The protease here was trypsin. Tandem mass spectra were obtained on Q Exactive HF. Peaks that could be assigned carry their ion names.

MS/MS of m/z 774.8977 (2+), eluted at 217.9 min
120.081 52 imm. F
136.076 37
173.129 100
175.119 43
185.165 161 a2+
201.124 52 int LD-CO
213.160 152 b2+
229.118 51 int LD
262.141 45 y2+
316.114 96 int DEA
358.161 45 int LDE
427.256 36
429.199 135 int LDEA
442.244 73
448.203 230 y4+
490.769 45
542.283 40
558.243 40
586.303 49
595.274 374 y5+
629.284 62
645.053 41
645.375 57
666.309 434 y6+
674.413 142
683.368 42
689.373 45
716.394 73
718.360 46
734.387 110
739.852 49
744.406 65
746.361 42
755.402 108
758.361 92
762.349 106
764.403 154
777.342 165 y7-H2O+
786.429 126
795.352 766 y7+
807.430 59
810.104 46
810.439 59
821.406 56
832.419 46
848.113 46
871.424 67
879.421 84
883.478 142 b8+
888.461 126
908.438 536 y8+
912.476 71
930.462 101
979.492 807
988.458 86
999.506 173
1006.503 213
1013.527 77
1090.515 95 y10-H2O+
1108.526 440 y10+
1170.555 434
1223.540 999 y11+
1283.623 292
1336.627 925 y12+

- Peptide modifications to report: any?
  No, nothing to report.

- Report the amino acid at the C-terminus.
  Lysine, symbol K.

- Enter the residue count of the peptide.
  A total of 14 residues.

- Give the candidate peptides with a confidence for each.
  {"VLLDEAIEAFGEDK": "99%"}

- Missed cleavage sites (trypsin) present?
  Missed cleavages: none.